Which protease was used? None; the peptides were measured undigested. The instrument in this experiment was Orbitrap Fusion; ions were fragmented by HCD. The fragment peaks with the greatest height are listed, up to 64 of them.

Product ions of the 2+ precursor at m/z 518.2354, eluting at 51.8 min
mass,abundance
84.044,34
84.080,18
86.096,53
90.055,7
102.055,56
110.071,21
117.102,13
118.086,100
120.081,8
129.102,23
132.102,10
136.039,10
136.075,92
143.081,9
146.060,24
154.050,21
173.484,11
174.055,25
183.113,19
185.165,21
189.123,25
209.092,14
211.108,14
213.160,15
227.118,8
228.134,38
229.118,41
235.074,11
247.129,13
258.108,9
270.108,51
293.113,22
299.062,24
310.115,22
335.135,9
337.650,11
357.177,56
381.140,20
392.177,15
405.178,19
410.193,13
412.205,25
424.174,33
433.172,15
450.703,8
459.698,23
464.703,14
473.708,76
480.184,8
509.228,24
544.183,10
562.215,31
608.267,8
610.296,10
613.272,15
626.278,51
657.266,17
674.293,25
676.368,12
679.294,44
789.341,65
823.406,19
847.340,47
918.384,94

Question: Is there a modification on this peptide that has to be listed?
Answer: No.

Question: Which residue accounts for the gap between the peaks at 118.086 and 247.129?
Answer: Here the gap is 129.043, a match for glutamate (E) with its residue mass of 129.043.

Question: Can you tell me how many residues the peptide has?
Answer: 9 residues in total.

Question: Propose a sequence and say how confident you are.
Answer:
1. VQEPGDYEV: secure

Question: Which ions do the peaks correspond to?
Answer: 118.086 -> y1, 918.384 -> b8, 136.075 -> imm Y, 789.341 -> b7, 102.055 -> imm E, 357.177 -> b3, 270.108 -> internal PGD, 626.278 -> b6, 679.294 -> y6, 229.118 -> y2-H2O, 228.134 -> b2, 84.044 -> imm E-H2O, 562.215 -> internal PGDYE, 509.228 -> p-H2O++, 433.172 -> internal PGDY, 211.108 -> b2-NH3, 410.193 -> y3, 247.129 -> y2, 608.267 -> b6-H2O

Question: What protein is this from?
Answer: Filamin-A (FLNA, P21333), residues 2299 to 2307 (other genes whose proteins hold it: 1).

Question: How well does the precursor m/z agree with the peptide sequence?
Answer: Expected m/z 518.2351; deviation +0.6 ppm.